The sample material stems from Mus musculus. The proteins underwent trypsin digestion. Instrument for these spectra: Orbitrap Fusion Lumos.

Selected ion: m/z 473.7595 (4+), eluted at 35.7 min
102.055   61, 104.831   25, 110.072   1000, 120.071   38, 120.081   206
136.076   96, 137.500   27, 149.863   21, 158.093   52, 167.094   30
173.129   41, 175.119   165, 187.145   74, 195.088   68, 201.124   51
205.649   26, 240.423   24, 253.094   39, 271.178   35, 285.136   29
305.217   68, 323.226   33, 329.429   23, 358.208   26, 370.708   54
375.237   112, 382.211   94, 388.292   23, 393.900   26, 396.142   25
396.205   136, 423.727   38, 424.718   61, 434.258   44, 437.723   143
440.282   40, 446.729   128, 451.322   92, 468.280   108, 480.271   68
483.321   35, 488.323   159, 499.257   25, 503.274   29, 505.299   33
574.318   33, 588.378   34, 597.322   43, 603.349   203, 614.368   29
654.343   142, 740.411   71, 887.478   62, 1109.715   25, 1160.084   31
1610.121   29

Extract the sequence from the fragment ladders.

Given a precursor m/z of 473.7595 and a charge of 4+, the neutral mass equals 1891.009 Da.

Series: y; read from: C-terminus; start: water plus a proton (19.018):
y1 175.119: +156.101 = R
y3 375.237: +200.118 = perhaps L/I + S, or T + V (order unknown)
y4 488.323: +113.086 = L/I
y5 603.349: +115.026 = D
y6 740.411: +137.062 = H
y7 887.478: +147.067 = F
Step from the final y ion to the whole peptide (MH+): 1004.54 = residues not identified by this step

b-ion ladder, read starting at the N-terminus, from a single proton (1.007):
b1 468.280: +467.273 = Y with the terminal +304.21
b2 597.322: +129.042 = E
b3 654.343: +57.021 = G

Across the two ladders, b 654.343 to the complement of y 887.478: 351.20 = residues not identified by this step

Partial sequence: (+304.21)-YEG<351.20>FHDL<200.118>R. Any L could be I.

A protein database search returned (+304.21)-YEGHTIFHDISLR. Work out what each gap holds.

HTI weighs 351.191, for the gap of 351.20.
SL weighs 200.116, for the gap of 200.118.
The whole peptide comes to 1890.991 Da, against 1891.009 measured.

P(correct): 0.99
Identified fragments: 102.055 immonium E, 110.072 immonium H, 120.081 immonium F, 136.076 immonium Y, 158.093 y1-NH3+, 167.094 int. GH-CO, 173.129 int. IS-CO, 175.119 y1+, 195.088 int. GH, 201.124 int. IS, 253.094 int. HD, 271.178 y2-NH3+, 285.136 int. FH, 305.217 cleaved tag, 358.208 y3-NH3+, 370.708 y6++, 375.237 y3+, 396.205 b4++, 437.723 b5-H2O++, 440.282 a1+, 446.729 b5++, 468.280 b1+, 488.323 y4+, 503.274 b6++, 597.322 b2+, 603.349 y5+, 654.343 b3+, 740.411 y6+, 887.478 y7+